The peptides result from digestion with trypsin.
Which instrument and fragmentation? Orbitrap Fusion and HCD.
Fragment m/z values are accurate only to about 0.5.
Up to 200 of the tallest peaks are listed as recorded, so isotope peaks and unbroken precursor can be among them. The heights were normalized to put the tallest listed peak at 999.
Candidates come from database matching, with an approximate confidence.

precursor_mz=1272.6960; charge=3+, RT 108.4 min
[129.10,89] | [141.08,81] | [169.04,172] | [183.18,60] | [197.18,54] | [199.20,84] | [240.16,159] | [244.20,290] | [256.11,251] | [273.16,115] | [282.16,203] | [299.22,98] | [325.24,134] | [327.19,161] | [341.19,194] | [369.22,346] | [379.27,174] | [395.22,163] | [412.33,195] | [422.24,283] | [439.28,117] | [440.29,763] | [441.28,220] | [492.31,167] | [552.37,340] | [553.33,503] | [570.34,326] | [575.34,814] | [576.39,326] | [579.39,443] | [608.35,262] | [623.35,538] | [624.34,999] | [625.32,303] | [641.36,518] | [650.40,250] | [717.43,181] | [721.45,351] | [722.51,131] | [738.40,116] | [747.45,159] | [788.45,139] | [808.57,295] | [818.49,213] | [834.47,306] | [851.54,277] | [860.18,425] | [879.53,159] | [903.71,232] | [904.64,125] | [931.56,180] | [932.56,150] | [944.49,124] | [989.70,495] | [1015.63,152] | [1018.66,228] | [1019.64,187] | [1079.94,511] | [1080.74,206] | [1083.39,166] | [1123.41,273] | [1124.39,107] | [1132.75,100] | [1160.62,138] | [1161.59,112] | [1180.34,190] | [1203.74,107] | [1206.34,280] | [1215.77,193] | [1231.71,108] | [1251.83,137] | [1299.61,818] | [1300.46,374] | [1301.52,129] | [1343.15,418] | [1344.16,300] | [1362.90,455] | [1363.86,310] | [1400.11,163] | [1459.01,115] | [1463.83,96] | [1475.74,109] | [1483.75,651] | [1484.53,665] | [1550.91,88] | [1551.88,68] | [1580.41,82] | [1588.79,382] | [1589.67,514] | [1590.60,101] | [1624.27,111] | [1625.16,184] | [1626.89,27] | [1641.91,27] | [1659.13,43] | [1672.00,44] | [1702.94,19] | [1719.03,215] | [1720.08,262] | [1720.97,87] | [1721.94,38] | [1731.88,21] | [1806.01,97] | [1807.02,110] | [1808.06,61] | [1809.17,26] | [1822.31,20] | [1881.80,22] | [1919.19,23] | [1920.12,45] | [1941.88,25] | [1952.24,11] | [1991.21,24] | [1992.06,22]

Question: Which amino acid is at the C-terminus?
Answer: K = lysine.

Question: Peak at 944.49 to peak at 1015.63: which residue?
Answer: Observed 71.14, residue mass 71.04, matched to alanine (A).

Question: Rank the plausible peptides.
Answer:
- NSPTGLAPLPALSPAALSPAALSPASTPHLANLAAPSFPK, probability 99%

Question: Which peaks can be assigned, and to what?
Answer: 244.20 y2+, 575.34 y5+, 717.43 y7+, 944.49 y9+, 1015.63 y10+, 1362.90 y13+, 1463.83 y14+, 1550.91 y15+, 1719.03 y17+, 860.18 y17++, 1806.01 y18+, 903.71 y18++, 1919.19 y19+, 1079.94 y22++, 1123.41 y23++, 1299.61 y27++, 1343.15 y28++, 1483.75 y31++, 989.70 y31+++, 1588.79 y33++, 1624.27 y34++, 299.22 b3+, 570.34 b6+, 641.36 b7+, 738.40 b8+, 851.54 b9+, 1132.75 b12+, 1459.01 b16+, 1659.13 b18+, 129.10 y1-H2O+, 282.16 b3-NH3+, 439.28 b5-H2O+, 440.29 b5-NH3+, 552.37 b6-H2O+, 553.33 b6-NH3+, 623.35 b7-H2O+, 624.34 b7-NH3+, 931.56 b10-NH3+, 1641.91 b18-NH3+, 834.47 y26+++ or b9-NH3+, 441.28 b5-NH3+ 13C, 576.39 y5+ 13C, 625.32 b7-NH3+ 13C, 1363.86 y13+ 13C, 1551.88 y15+ 13C, 1720.08 y17+ 13C, 1807.02 y18+ 13C